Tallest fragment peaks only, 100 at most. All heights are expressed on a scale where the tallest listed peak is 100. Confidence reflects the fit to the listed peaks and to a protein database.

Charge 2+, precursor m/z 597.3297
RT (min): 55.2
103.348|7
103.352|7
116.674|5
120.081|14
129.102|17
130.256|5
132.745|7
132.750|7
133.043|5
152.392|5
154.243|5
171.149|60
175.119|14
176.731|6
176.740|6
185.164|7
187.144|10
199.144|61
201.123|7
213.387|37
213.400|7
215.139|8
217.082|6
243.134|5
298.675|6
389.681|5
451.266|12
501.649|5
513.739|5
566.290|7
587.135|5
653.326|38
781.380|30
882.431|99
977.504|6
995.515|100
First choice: VVITQSDYIR
Match probability: 0.99
Chemical formula: C53H88N14O17; Monoisotopic mass: 1192.6452 Da; Precursor mass error: -0.3 ppm; Bond coverage: 7 of 9; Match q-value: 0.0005; Measured neutral mass: 1192.645 Da; Order not fixed by the main ion series: Y8-I9
Peak identities:
m/z 995.52: y8
m/z 882.43: y7
m/z 199.14: b2
m/z 171.15: a2
m/z 653.33: y5
m/z 781.38: y6
m/z 175.12: y1
m/z 451.27: y3
m/z 187.14: int(IT-CO)
m/z 215.14: int(IT)
m/z 566.29: y4
m/z 977.50: y8-H2O

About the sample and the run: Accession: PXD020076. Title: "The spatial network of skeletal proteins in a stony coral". Source species: Stylophora pistillata. The sample: material: skeleton (cleaned skeletal powder); treatment: BS3 cross-linking; extract: EDTA-soluble skeletal organic matrix. Enzyme used for proteolysis: trypsin. Measurements were performed with Q Exactive HF as the instrument.